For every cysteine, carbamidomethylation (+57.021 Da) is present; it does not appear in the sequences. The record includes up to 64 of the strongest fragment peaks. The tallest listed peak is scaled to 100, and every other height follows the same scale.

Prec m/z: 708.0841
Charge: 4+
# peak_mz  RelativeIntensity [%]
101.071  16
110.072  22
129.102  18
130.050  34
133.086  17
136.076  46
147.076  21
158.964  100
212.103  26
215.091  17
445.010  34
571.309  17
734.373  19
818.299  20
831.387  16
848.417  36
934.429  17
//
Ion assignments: 136.08 -> imm Y, 848.42 -> b7, 130.05 -> y1-NH3, 212.10 -> internal-PN, 110.07 -> imm H, 147.08 -> y1, 818.30 -> y7-NH3, 734.37 -> b6, 571.31 -> b5, 101.07 -> imm Q, 831.39 -> b7-NH3
Peptide call: KLAEEYNIPNENTQHLVPTDTCNQ selected as M+1 - 50%

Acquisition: Origin (species): Rattus norvegicus. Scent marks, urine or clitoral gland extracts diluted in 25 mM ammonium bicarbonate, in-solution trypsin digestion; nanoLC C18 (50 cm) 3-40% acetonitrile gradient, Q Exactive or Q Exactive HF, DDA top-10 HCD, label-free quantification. The sample: method: nanoLC-MS/MS, data-dependent acquisition, label-free. For digestion, trypsin was used.